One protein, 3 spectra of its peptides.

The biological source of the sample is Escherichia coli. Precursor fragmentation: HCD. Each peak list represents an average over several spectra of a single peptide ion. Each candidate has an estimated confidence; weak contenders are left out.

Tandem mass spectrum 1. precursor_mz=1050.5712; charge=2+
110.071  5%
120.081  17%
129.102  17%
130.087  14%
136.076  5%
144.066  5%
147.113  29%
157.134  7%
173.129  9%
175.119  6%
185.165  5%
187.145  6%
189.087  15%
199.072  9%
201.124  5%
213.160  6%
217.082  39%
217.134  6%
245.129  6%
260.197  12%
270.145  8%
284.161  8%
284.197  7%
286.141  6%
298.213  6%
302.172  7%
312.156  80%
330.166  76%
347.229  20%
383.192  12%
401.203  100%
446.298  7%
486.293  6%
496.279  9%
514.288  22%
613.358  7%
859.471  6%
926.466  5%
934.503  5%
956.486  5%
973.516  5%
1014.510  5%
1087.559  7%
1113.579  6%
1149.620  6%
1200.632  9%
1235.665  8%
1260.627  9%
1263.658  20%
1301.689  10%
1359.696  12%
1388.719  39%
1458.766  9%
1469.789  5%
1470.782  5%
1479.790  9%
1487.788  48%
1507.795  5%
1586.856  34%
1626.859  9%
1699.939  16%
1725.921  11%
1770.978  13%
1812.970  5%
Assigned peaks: 120.081 is Imm-F; 173.129 is int SL-CO; 185.165 is int LV-CO; 189.087 is a2; 199.072 is b2-H2O; 201.124 is int SL; 213.160 is int LV; 217.082 is b2; 217.134 is int PF-CO; 245.129 is int PF; 284.197 is int ALV; 298.213 is int IAL; 302.172 is a3; 312.156 is b3-H2O; 330.166 is b3; 383.192 is b4-H2O; 401.203 is b4; 486.293 is a5; 496.279 is b5-H2O; 514.288 is b5; 613.358 is b6; 859.471 is y7; 956.486 is y8-NH3; 973.516 is y8; 1087.559 is y9; 1200.632 is y10; 1301.689 is y11; 1388.719 is y12; 1469.789 is y13-H2O; 1470.782 is y13-H2O isotope; 1487.788 is y13; 1586.856 is y14; 1699.939 is y15; 1770.978 is y16
First choice: DTIALVVSTLNNPFFVSLK plus a sodium ion in place of a proton (+21.982 Da), site not determined
Confidence: 0.99

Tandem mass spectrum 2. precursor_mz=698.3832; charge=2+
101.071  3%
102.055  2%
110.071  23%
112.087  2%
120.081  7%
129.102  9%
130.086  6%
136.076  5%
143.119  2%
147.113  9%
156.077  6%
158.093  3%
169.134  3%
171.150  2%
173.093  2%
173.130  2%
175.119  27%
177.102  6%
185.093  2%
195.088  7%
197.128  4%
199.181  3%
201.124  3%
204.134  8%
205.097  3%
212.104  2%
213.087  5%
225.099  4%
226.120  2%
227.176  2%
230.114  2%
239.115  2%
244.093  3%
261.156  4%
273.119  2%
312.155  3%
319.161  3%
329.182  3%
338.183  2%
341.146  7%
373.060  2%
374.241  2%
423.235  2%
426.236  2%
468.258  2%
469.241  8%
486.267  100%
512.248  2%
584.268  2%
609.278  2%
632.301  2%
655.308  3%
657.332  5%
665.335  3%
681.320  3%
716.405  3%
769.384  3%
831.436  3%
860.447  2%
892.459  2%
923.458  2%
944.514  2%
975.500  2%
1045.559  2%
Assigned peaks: 110.071 is Imm-H; 129.102 is y1-H2O; 130.086 is y1-NH3; 147.113 is y1; 171.150 is a2; 204.134 is y2; 261.156 is y3; 374.241 is y4; 423.235 is b4; 860.447 is y9; 923.458 is b9
First choice: VVSHIASDNVLGGK
Confidence: 0.99

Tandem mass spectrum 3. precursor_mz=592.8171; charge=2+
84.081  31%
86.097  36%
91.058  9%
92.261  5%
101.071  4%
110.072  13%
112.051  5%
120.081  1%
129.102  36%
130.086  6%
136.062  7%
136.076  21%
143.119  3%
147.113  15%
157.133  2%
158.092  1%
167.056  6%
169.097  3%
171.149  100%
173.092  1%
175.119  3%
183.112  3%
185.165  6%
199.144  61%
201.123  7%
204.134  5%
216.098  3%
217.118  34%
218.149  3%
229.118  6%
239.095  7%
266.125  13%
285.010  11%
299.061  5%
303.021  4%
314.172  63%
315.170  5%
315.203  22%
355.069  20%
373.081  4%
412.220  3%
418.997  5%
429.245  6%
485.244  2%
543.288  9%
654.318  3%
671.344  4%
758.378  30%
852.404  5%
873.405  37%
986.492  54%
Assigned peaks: 84.081 is Imm-K-NH3; 86.097 is Imm-L/I; 101.071 is Imm-Q; 129.102 is y1-H2O; 130.086 is y1-NH3; 147.113 is y1; 169.097 is int PA; 171.149 is a2; 199.144 is b2; 201.123 is y2-NH3; 216.098 is int SQ; 218.149 is y2; 229.118 is int LD; 315.203 is y3; 412.220 is y4-NH3; 429.245 is y4; 543.288 is y5; 654.318 is y6-NH3; 671.344 is y6; 758.378 is y7; 873.405 is y8; 986.492 is y9
First choice: VVLDSQNNPAK
Confidence: 0.99

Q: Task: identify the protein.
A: Ribose import binding protein RbsB (rbsB, P02925).

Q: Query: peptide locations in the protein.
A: DTIALVVSTLNNPFFVSLK (27-45), VVLDSQNNPAK (60-70), VVSHIASDNVLGGK (122-135).

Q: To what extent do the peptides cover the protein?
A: They account for 44 of the protein's 296 residues (15%).